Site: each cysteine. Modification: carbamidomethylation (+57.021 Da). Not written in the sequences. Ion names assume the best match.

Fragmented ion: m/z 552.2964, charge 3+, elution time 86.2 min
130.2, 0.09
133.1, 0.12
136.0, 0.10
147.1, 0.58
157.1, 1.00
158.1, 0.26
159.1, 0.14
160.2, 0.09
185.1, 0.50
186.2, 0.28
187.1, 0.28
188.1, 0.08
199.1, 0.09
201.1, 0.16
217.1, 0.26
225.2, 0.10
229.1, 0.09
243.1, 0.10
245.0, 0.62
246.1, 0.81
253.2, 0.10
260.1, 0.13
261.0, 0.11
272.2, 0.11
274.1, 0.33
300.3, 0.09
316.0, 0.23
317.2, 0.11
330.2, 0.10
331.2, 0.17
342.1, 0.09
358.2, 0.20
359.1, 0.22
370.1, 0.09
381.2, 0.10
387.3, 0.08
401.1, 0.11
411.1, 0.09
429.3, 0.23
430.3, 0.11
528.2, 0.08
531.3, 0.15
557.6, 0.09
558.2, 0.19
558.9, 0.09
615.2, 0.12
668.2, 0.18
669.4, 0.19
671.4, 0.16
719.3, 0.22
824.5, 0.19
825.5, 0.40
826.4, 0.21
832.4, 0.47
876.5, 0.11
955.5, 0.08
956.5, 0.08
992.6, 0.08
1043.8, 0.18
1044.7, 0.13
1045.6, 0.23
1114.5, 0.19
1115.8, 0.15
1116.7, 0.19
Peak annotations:
147.1	y1
260.1	y2
331.2	y3
531.3	y5
668.2	y6
824.5	y8
955.5	y9
557.6	y11^2
185.1	b2
429.3	b4
411.1	b4-H2O
157.1	a2
401.1	a4
ID: LADELASMGVHSIAIK (prob. 99%)
Elemental formula: C72H123N19O23S | Calculated monoisotopic mass: 1653.8760 Da | Matched intensity: 28% | Cleavages seen: 10 of 15 | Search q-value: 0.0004 | Protein: pyruvate carboxylase (AB1Y20_022075, A0AB34JG84) | Residues: 781-796 | Species: Prymnesium parvum | Observed mass: 1653.867 Da

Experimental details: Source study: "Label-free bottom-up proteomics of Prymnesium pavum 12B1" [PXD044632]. Derived from Prymnesium parvum. Sample conditions: strain: 12B1; material: lyophilized cell pellet; extract: tryptic peptides (urea/SDS lysate). The sample was digested using trypsin. MS instrument: Orbitrap Fusion | fragmentation: HCD. The fragment scans are low resolution (about ±0.5 m/z).